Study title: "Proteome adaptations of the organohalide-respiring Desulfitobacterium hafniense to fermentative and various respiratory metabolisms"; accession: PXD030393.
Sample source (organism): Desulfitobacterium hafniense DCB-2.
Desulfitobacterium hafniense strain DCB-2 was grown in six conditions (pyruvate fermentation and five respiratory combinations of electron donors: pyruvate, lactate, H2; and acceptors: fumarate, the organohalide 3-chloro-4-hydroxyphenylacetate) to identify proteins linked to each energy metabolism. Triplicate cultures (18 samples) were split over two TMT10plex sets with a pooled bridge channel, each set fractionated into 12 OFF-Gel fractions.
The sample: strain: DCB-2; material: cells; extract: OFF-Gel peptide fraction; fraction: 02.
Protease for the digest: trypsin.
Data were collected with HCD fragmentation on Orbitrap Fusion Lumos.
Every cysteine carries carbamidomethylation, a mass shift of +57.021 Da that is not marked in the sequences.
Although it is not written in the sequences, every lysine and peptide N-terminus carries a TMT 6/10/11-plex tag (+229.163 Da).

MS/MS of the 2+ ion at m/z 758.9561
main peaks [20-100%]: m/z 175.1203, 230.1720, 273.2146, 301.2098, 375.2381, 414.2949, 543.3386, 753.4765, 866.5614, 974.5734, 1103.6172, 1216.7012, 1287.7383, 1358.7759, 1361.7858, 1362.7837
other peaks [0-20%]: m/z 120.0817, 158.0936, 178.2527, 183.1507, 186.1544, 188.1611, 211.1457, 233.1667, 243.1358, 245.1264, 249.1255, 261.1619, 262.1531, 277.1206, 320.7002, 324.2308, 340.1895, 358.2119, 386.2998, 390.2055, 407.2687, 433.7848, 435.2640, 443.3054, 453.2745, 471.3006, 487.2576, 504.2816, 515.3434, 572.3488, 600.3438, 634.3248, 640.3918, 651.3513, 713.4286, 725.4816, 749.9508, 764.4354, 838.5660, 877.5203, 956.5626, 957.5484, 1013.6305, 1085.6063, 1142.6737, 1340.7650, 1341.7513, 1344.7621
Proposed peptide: ALEPLIFELSR
Assignment confidence: very high
Molecular formula: C68[13C]4H118N15[15N]O19; Error: +7.4 ppm; Bond coverage: 10 of 10; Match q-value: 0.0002; Taxon: Desulfitobacterium hafniense; Measured neutral mass: 1515.898 Da
Matched peaks:
ion	m/z
imm F	120.0817
y1-NH3	158.0936
y1	175.1203
internal-PL-CO	183.1507
internal-PL	211.1457
whole tag	230.1720
internal-IF-CO	233.1667
internal-LE	243.1358
y2-NH3	245.1264
internal-FE-CO	249.1255
internal-IF	261.1619
y2	262.1531
a1	273.2146
internal-FE	277.1206
b1	301.2098
internal-PLI	324.2308
internal-LEP	340.1895
y3-NH3	358.2119
y3	375.2381
a2	386.2998
internal-IFE	390.2055
b2	414.2949
internal-LEPL	453.2745
internal-PLIF	471.3006
y4-NH3	487.2576
y4	504.2816
a3	515.3434
b3	543.3386
y10-NH3²⁺	600.3438
y5-NH3	634.3248
b4	640.3918
y5	651.3513
internal-PLIFEL	713.4286
a5	725.4816
parent-H2O²⁺	749.9508
b5	753.4765
y6	764.4354
a6	838.5660
b6	866.5614
y7	877.5203
y8-H2O	956.5626
y8-NH3	957.5484
y8	974.5734
b7	1013.6305
y9-H2O	1085.6063
y9	1103.6172
b8	1142.6737
y10	1216.7012